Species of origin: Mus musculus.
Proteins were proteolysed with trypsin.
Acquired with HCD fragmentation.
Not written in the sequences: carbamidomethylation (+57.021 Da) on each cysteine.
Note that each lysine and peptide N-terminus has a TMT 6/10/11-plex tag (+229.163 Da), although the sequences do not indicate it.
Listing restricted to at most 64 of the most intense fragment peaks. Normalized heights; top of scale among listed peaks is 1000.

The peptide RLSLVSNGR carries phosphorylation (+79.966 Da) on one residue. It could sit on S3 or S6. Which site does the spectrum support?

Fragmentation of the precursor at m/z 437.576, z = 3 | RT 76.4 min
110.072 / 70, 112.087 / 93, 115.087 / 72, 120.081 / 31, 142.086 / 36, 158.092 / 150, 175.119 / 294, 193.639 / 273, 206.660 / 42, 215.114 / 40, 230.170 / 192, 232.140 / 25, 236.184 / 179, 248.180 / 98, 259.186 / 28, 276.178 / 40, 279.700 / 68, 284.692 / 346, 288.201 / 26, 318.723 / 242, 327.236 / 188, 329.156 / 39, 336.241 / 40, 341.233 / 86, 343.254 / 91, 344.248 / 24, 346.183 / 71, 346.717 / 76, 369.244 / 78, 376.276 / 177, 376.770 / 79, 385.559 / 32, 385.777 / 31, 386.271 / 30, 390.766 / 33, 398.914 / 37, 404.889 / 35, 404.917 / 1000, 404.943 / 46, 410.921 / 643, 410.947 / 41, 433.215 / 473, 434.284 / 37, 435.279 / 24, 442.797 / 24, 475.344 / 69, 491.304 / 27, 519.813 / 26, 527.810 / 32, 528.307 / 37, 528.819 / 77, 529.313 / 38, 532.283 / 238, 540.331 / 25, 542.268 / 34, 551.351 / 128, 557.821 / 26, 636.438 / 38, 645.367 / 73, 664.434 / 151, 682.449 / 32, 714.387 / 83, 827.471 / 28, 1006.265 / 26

Assigned site S3: RLS(+79.97)LVSNGR. A fit to y4 at 433.215, y5 at 532.283 and y6 at 645.367 is obtained with S3 and not with S6.

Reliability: 99%
Fragment matches:
* 112.087 = imm(R-NH3)
* 158.092 = y1-NH3
* 175.119 = y1
* 193.639 = b1^2
* 215.114 = y2-NH3
* 230.170 = intact tag
* 232.140 = y2
* 284.692 = b3-H3PO4^2
* 329.156 = y3-NH3
* 341.233 = b4-H3PO4^2
* 346.183 = y3
* 386.271 = b1
* 390.766 = b5-H3PO4^2
* 404.917 = precursor-H3PO4^3
* 433.215 = y4
* 434.284 = b6-H3PO4^2
* 491.304 = b7-H3PO4^2
* 519.813 = b8-H3PO4^2
* 532.283 = y5
* 645.367 = y6
* 714.387 = y7-H3PO4
* 827.471 = y8-H3PO4